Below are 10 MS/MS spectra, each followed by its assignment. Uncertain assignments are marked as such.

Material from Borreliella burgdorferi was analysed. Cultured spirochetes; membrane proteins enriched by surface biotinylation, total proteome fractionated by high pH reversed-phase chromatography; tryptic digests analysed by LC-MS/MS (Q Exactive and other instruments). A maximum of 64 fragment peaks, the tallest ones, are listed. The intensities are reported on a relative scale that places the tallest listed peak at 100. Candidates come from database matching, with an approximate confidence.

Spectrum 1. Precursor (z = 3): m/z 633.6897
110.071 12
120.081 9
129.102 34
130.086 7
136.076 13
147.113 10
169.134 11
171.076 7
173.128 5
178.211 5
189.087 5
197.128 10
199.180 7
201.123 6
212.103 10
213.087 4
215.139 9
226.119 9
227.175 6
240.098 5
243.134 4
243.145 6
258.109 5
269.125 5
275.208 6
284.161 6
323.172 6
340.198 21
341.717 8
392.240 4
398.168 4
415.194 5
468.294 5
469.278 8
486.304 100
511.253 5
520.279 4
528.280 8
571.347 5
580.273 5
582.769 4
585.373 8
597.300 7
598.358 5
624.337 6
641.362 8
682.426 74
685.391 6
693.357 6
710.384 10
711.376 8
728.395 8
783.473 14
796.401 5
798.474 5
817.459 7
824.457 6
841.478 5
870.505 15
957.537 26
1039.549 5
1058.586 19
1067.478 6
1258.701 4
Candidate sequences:
1. (ac)-N(deam)KELLSLTSSTPVPNKK, probability 99%
Mass error: +5.9 ppm; Residues the ladder does not order: N1-L5, S6-L7, P14-N15
Assigned peaks:
y1+: 147.113
y2+: 275.208
y4+: 486.304
y5+: 585.373
y6+: 682.426
y6++: 341.717
y7+: 783.473
y7++: 392.240
y8+: 870.505
y9+: 957.537
y10+: 1058.586
y12+: 1258.701
y1-H2O+: 129.102
y1-NH3+: 130.086
y4-H2O+: 468.294
y4-NH3+: 469.278
PV-CO internal: 169.134
TS-H2O internal: 171.076
LS-CO internal: 173.128
TS internal: 189.087
PV internal: 197.128
LL-CO internal: 199.180
LS internal: 201.123
PN internal: 212.103
LT internal: 215.139
LL internal: 227.175
EL internal: 243.134
NK internal: 243.145
PNK internal: 340.198

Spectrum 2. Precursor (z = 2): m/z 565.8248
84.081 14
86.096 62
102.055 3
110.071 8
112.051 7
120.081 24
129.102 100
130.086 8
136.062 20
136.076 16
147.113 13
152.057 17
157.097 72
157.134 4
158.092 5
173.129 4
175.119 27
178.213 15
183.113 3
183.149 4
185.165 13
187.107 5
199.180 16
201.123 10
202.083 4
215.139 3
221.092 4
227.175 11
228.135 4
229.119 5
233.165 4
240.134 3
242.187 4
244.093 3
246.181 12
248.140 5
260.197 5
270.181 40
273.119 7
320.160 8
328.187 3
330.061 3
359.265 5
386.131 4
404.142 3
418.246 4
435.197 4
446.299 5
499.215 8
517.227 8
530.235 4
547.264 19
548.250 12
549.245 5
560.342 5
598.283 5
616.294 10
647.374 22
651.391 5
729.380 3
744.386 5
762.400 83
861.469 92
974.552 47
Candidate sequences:
1. (ac)-ILVDSNSLVK at M+1, probability 90%
Residues the ladder does not order: none
Assigned peaks:
y1+: 147.113
y2+: 246.181
y3+: 359.265
y4+: 446.299
y5+: 560.342
y6+: 647.374
y7+: 762.400
y8+: 861.469
y9+: 974.552
y1-H2O+: 129.102
y1-NH3+: 130.086
y7-H2O+: 744.386
LVD internal: 328.187
DSNS internal: 404.142
imm K-NH3: 84.081
imm L/I: 86.096

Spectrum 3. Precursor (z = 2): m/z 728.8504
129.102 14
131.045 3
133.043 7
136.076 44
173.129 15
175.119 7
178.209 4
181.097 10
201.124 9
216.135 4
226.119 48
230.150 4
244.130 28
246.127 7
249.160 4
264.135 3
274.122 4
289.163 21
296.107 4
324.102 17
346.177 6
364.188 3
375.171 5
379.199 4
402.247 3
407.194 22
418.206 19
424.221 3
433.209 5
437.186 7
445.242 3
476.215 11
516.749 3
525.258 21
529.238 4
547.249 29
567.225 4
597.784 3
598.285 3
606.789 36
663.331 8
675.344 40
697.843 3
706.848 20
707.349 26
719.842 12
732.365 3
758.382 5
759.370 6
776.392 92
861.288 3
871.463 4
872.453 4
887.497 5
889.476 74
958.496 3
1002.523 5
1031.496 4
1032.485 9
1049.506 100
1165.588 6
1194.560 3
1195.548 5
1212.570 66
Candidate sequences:
1. (ac)-SIYC(cam)LTKEEGGR at M+2, probability 90%
Residues the ladder does not order: none
Assigned peaks:
y1+: 175.119
y3+: 289.163
y4+: 418.206
y5+: 547.249
y6+: 675.344
y7+: 776.392
y8+: 889.476
y8++: 445.242
y9+: 1049.506
y9++: 525.258
y10+: 1212.570
y10++: 606.789
y11++: 663.331
y5-H2O+: 529.238
y7-H2O+: 758.382
y7-NH3+: 759.370
y8-H2O+: 871.463
y8-NH3+: 872.453
y9-H2O+: 1031.496
y9-NH3+: 1032.485
y9-NH3++: 516.749
y10-H2O+: 1194.560
y10-NH3+: 1195.548
y10-H2O++: 597.784
TK internal: 230.150
C(cam)L-CO internal: 246.127
C(cam)L internal: 274.122
YC(cam)-CO internal: 296.107
YC(cam) internal: 324.102
C(cam)LT internal: 375.171
IYC(cam) internal: 437.186
imm C(cam): 133.043
imm Y: 136.076
y10-H2O++ iso1: 598.285

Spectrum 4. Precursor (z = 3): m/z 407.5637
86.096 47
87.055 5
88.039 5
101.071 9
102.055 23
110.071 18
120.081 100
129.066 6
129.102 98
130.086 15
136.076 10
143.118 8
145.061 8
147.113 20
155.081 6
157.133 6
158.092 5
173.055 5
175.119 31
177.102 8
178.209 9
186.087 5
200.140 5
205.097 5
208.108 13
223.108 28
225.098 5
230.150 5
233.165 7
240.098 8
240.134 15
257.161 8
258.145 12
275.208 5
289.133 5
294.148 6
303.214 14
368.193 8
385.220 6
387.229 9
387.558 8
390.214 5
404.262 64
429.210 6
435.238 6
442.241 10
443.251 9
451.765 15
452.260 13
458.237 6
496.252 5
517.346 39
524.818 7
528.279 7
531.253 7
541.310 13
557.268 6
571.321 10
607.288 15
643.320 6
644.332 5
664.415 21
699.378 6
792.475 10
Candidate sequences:
1. (ac)-EKQQFLTKR at M+1, probability 90%
Residues the ladder does not order: K2-Q3
Assigned peaks:
y1+: 175.119
y2+: 303.214
y3+: 404.262
y4+: 517.346
y5+: 664.415
y6+: 792.475
y8++: 524.818
y1-NH3+: 158.092
y7-H2O++: 451.765
y7-NH3++: 452.260
TK internal: 230.150
KQ internal: 257.161
KQQ internal: 385.220
imm L/I: 86.096
imm Q: 101.071
imm E: 102.055
imm F: 120.081

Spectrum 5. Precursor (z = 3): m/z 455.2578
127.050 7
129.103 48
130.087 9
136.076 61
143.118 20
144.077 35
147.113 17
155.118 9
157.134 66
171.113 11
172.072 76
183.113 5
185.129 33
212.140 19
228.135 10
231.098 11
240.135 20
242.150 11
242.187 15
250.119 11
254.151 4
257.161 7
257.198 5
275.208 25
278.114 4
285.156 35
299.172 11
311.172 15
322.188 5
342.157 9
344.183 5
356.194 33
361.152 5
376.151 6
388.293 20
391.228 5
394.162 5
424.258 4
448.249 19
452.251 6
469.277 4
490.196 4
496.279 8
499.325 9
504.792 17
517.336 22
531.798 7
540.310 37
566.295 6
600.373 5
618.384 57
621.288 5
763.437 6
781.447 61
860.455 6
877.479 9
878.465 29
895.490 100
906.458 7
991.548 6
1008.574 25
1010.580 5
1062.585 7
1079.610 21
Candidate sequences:
1. (ac)-KANLALT(ph)LNRK, probability 90%
Mass error: +9.6 ppm; Residues the ladder does not order: L6-R10
Assigned peaks:
y1+: 147.113
y7+: 895.490
y7++: 448.249
y8+: 1008.574
y8++: 504.792
b1+: 171.113
b2+: 242.150
b3+: 356.194
b4+: 469.277
b5+: 540.310
y1-H2O+: 129.103
y1-NH3+: 130.087
y4-NH3++: 257.161
y7-H2O+: 877.479
y7-NH3+: 878.465
y8-NH3+: 991.548
y8-NH3++: 496.279
b4-NH3+: 452.251
a1+: 143.118
ANL internal: 299.172

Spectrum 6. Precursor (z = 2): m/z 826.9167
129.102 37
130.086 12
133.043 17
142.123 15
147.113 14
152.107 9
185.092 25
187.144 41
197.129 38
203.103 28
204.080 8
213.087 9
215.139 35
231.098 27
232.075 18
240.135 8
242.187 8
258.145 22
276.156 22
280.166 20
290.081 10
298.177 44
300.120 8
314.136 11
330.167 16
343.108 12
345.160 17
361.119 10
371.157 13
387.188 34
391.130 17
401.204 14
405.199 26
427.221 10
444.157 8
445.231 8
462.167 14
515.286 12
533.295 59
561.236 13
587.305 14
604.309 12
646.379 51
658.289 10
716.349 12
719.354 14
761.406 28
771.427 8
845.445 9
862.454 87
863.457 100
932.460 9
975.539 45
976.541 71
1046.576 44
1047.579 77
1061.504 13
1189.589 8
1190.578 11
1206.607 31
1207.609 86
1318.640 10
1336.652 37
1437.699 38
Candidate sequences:
1. LTTEC(cam)AITDIKEEK at M+2, probability 99%
Residues the ladder does not order: L1-T2, T3-E4
Assigned peaks:
y1+: 147.113
y2+: 276.156
y3+: 405.199
y4+: 533.295
y5+: 646.379
y6+: 761.406
y7+: 862.454
y8+: 975.539
y9+: 1046.576
y10+: 1206.607
b2+: 215.139
b4+: 445.231
y1-H2O+: 129.102
y1-NH3+: 130.086
y2-H2O+: 258.145
y3-H2O+: 387.188
y4-H2O+: 515.286
y10-NH3+: 1189.589
b2-H2O+: 197.129
b3-H2O+: 298.177
b4-H2O+: 427.221
b6-H2O+: 658.289
a2+: 187.144
TT-H2O internal: 185.092
TT internal: 203.103
C(cam)A-CO internal: 204.080
TE-H2O internal: 213.087
TE internal: 231.098
C(cam)A internal: 232.075
IK internal: 242.187
EC(cam) internal: 290.081
ITD internal: 330.167
EC(cam)A-H2O internal: 343.108
C(cam)AI internal: 345.160
EC(cam)A internal: 361.119
TEC(cam) internal: 391.130
AITD internal: 401.204
TEC(cam)A internal: 462.167
imm C(cam): 133.043
y7+ iso1: 863.457
y8+ iso1: 976.541
y9+ iso1: 1047.579
y10-NH3+ iso1: 1190.578
y10+ iso1: 1207.609

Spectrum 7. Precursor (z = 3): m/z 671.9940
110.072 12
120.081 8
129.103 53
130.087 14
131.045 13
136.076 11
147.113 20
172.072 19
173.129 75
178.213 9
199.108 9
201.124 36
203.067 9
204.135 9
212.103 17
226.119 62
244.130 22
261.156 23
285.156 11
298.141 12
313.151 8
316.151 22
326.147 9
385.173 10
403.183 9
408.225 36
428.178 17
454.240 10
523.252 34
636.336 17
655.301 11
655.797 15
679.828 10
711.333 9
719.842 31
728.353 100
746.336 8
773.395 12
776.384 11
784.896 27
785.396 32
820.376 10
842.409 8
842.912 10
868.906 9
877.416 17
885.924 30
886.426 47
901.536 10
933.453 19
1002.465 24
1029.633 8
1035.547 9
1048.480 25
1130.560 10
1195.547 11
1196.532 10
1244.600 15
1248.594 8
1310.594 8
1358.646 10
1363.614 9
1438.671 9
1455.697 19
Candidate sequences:
1. (ac)-SISDLPNNKDNHIDFNK at M+1, probability 99%
Residues the ladder does not order: S1-I2, D10-N11
Assigned peaks:
y1+: 147.113
y2+: 261.156
y3+: 408.225
y4+: 523.252
y5+: 636.336
y6+: 773.395
y8+: 1002.465
y9+: 1130.560
y10+: 1244.600
y11+: 1358.646
y11++: 679.828
y12+: 1455.697
y12++: 728.353
y13++: 784.896
y14++: 842.409
y15++: 885.924
y1-H2O+: 129.103
y1-NH3+: 130.087
y2-NH3+: 244.130
y12-NH3+: 1438.671
y12-NH3++: 719.842
y13-NH3++: 776.384
y15-NH3++: 877.416
y16-H2O++: 933.453
IS-CO internal: 173.129
IS internal: 201.124
SD internal: 203.067
PN internal: 212.103
ISD-H2O internal: 298.141
ISD internal: 316.151
PNN internal: 326.147
PNNK internal: 454.240
imm H: 110.072
imm F: 120.081
y13++ iso1: 785.396
y14++ iso1: 842.912
y15++ iso1: 886.426

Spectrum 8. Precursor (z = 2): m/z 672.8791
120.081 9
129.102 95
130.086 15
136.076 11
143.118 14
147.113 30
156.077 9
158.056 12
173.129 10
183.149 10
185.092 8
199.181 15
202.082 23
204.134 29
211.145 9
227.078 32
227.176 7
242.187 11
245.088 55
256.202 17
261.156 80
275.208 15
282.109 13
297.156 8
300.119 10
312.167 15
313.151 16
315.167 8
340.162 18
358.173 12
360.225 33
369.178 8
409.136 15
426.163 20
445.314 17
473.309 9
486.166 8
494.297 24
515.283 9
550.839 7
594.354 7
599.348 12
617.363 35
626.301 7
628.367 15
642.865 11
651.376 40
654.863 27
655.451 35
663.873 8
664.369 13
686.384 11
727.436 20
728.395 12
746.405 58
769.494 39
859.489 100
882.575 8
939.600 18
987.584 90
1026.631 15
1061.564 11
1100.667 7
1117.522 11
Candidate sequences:
1. (ac)-N(deam)SIKLEGSLVGGK, probability 80%
2. (ac)-NSIKLEGSLVGGK at M+1, probability 10%
Assigned peaks for the leading candidate:
y1+: 147.113
y2+: 204.134
y3+: 261.156
y4+: 360.225
y5+: 473.309
y7+: 617.363
y8+: 746.405
y9+: 859.489
y10+: 987.584
y10++: 494.297
y11+: 1100.667
y11++: 550.839
y12++: 594.354
y1-H2O+: 129.102
y1-NH3+: 130.086
prec-H2O++: 663.873
IK internal: 242.187
prec-H2O++ iso1: 664.369

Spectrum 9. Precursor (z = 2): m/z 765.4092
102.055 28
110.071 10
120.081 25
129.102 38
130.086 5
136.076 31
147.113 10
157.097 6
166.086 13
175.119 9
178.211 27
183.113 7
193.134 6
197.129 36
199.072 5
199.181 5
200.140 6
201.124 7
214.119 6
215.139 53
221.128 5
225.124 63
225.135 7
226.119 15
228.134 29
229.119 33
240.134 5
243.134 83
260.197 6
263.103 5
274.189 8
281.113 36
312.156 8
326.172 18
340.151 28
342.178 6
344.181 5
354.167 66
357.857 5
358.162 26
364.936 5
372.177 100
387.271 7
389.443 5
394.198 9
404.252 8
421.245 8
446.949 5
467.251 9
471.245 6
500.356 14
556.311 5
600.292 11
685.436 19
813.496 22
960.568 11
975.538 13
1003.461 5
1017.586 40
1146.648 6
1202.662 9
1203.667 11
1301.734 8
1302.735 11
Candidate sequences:
1. ELDLSIN(deam)DELLVR, probability 90%
2. ELDLSINDELLVR at M+1, probability 5%
Mass error: +3.5 ppm; Residues the ladder does not order: E1-L2, S5-E9
Assigned peaks for the leading candidate:
y1+: 175.119
y2+: 274.189
y3+: 387.271
y4+: 500.356
b2+: 243.134
b3+: 358.162
b4+: 471.245
b2-H2O+: 225.124
b3-H2O+: 340.151
a1+: 102.055
a2+: 215.139

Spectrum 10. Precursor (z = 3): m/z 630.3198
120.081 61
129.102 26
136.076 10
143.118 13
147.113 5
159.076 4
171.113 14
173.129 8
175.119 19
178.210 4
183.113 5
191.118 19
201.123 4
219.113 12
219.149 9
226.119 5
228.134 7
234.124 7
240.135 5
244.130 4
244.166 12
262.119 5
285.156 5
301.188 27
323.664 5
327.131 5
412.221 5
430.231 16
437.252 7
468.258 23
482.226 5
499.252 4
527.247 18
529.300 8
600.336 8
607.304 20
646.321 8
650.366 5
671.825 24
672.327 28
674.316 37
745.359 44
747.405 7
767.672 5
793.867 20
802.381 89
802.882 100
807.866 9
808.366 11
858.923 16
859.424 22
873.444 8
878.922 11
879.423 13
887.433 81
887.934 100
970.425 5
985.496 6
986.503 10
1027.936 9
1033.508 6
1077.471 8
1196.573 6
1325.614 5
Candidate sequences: unknown